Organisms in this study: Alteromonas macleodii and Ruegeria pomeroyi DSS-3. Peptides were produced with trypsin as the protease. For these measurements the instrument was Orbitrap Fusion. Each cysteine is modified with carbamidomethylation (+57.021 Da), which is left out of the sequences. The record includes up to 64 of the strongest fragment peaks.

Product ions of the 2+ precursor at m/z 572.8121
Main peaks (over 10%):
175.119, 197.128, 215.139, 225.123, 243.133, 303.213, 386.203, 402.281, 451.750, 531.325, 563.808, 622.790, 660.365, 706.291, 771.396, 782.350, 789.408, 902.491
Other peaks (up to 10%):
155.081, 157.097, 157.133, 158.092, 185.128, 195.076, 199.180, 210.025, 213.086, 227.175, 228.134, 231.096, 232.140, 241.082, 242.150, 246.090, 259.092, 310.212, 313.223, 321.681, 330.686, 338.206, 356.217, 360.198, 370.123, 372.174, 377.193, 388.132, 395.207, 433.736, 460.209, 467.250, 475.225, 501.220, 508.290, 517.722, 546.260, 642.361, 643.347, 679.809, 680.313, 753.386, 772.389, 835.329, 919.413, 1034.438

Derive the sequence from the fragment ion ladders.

The 2+ precursor ion, m/z 572.8121, has neutral mass 1143.610 Da.

Stepping through the y ions from the C-terminus, beginning from water plus a proton (19.018):
y1 175.119: +156.101 = R
y2 303.213: +128.094 = K
y3 402.281: +99.068 = V
y4 531.325: +129.044 = E
y5 660.365: +129.040 = E
y6 789.408: +129.043 = E
y7 902.491: +113.083 = L/I
Going from the last y ion to the whole peptide (MH+): 242.13 = a gap (could be E + L/I, or K + N, in either order)

Beginning at a proton (1.007), read the b ions from the N-terminus:
b2 243.133: +242.126 = a gap (could be E + L/I, or K + N, in either order)
b3 356.217: +113.084 = L/I

Reading, N- to C-terminus: <242.126>LEEEVKR (unresolved stretches are given as masses). L stands for leucine or isoleucine, which have the same mass.

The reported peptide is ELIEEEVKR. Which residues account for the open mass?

The gap of 242.126 is EL, calculated 242.127.
Peptide mass: 1143.614 Da (calculated).

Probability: 99%
Assigned peaks:
158.092  y1-NH3
175.119  y1
199.180  int. LI-CO
215.139  a2
225.123  b2-H2O
227.175  int. LI
231.096  int. EE-CO
241.082  int. EE-H2O
243.133  b2
259.092  int. EE
303.213  y2
321.681  y5-H2O++
330.686  y5++
338.206  b3-H2O
356.217  b3
370.123  int. EEE-H2O
372.174  int. IEE
386.203  y6-H2O++
388.132  int. EEE
395.207  y6++
402.281  y3
451.750  y7++
467.250  b4-H2O
501.220  int. IEEE
508.290  y8++
531.325  y4
563.808  prec-H2O++
642.361  y5-H2O
660.365  y5
771.396  y6-H2O
772.389  y6-NH3
789.408  y6
902.491  y7